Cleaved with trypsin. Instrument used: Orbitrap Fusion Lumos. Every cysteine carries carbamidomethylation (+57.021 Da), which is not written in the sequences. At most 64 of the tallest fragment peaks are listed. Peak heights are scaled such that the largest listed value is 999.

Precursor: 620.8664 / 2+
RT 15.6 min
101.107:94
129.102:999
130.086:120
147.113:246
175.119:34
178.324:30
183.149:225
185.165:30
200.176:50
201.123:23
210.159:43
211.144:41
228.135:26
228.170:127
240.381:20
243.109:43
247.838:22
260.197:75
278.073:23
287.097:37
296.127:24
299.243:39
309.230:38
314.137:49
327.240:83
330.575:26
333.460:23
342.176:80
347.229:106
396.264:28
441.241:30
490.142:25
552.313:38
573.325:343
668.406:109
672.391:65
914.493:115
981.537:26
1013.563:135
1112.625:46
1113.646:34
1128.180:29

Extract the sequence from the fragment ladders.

Neutral mass 1239.718 Da (precursor m/z 620.8664, 2+).

y ions: C-terminus first, starting mass water plus a proton (19.018):
y1 147.113: +128.095 = K
y2 260.197: +113.084 = L/I
y3 347.229: +87.032 = S
y5 573.325: +226.096 = possibly E + P (order not shown)
y6 672.391: +99.066 = V
y8 914.493: +242.102 = possibly N + Q (order not shown)
y9 1013.563: +99.070 = V
y10 1112.625: +99.062 = V
Difference between MH+ and the last y ion: 128.10 = K

b-ion series, N-terminus onward, starting at 1.007 (a proton):
b2 228.170: +227.163 = possibly K + V (order not shown)
b3 327.240: +99.070 = V
b? 668.406: +341.166 = an unassigned stretch
b? 981.537: +313.131 = an unassigned stretch
MH+ minus water minus the last b ion: 241.18 = possibly K + L/I (order not shown)

So far the sequence reads KVV[242.102 Da]V[226.096 Da]SLK, with masses in place of the unread parts. Leu and Ile weigh the same, so both are written L.

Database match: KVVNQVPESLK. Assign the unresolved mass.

242.102 = NQ (calculated 242.102)
226.096 = PE (calculated 226.095)
Total: 1239.719 Da calculated, 1239.718 Da from the precursor.

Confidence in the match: secure
Identified fragments: 129.10 = y1-18, 573.33 = y5, 147.11 = y1, 1013.56 = y9, 228.17 = b2, 130.09 = y1-17, 914.49 = y8, 668.41 = b6, 347.23 = y3, 101.11 = a1, 327.24 = b3, 342.18 = int. VNQ, 260.20 = y2, 672.39 = y6, 200.18 = a2, 314.14 = int. PES, 1112.63 = y10, 210.16 = b2-18, 243.11 = int. NQ, 211.14 = b2-17, 299.24 = a3, 309.23 = b3-18, 552.31 = b5-17, 981.54 = b9, 228.14 = int. QV, 201.12 = int. SL